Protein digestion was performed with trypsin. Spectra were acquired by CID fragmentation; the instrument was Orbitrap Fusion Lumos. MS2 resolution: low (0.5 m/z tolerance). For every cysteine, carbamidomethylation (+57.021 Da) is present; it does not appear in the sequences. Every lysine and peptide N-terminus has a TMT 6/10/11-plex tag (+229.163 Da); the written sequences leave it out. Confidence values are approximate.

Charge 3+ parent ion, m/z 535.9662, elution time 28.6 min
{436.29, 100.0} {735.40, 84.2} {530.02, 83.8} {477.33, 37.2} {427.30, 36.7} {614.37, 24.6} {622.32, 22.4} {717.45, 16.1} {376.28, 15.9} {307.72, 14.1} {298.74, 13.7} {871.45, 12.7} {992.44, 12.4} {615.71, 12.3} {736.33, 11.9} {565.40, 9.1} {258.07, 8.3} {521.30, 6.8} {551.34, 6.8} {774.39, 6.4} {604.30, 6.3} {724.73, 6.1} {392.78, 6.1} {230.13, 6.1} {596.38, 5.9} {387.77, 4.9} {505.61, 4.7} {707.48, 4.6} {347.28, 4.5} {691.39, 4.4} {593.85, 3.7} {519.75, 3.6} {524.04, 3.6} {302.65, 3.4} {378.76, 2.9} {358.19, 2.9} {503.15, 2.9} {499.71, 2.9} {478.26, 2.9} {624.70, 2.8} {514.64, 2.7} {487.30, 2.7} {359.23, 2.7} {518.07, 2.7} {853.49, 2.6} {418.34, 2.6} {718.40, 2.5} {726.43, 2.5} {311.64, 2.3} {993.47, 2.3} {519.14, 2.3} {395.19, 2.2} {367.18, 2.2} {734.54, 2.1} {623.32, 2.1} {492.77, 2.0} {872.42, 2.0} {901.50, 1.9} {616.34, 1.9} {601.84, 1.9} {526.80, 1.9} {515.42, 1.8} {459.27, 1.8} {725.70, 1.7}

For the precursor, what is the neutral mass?
First m/z − 1.00728, then × 3: 1604.877 Da.

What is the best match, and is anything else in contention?
QYTIPCHTK (prob. 99%)

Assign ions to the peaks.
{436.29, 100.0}[y5++] {735.40, 84.2}[b4] {530.02, 83.8}[precursor-H2O+++] {477.33, 37.2}[y2] {427.30, 36.7}[y5-H2O++] {614.37, 24.6}[y3] {622.32, 22.4}[b3] {717.45, 16.1}[b4-H2O] {376.28, 15.9}[y1] {307.72, 14.1}[y3++] {298.74, 13.7}[none] {871.45, 12.7}[y5] {992.44, 12.4}[b6] {615.71, 12.3}[b8++] {736.33, 11.9}[b4 13C] {565.40, 9.1}[b7++] {258.07, 8.3}[none] {521.30, 6.8}[b2] {551.34, 6.8}[none] {774.39, 6.4}[y4] {604.30, 6.3}[b3-H2O] {724.73, 6.1}[none] {392.78, 6.1}[none] {230.13, 6.1}[none] {596.38, 5.9}[y3-H2O] {387.77, 4.9}[y4++] {505.61, 4.7}[none] {707.48, 4.6}[none] {347.28, 4.5}[none] {691.39, 4.4}[none] {593.85, 3.7}[none] {519.75, 3.6}[none] {524.04, 3.6}[none] {302.65, 3.4}[none] {378.76, 2.9}[none] {358.19, 2.9}[b1] {503.15, 2.9}[none] {499.71, 2.9}[none] {478.26, 2.9}[y2 13C] {624.70, 2.8}[none] {514.64, 2.7}[none] {487.30, 2.7}[none] {359.23, 2.7}[none] {518.07, 2.7}[none] {853.49, 2.6}[y5-H2O] {418.34, 2.6}[none] {718.40, 2.5}[none] {726.43, 2.5}[none] {311.64, 2.3}[none] {993.47, 2.3}[b6 13C] {519.14, 2.3}[none] {395.19, 2.2}[none] {367.18, 2.2}[none] {734.54, 2.1}[none] {623.32, 2.1}[b3 13C] {492.77, 2.0}[y6++] {872.42, 2.0}[y5 13C] {901.50, 1.9}[none] {616.34, 1.9}[none] {601.84, 1.9}[none] {526.80, 1.9}[none] {515.42, 1.8}[none] {459.27, 1.8}[none] {725.70, 1.7}[none]

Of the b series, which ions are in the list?
b1, b2, b3, b4, b6, b7 and b8.

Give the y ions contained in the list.
y1, y2, y3, y4, y5 and y6.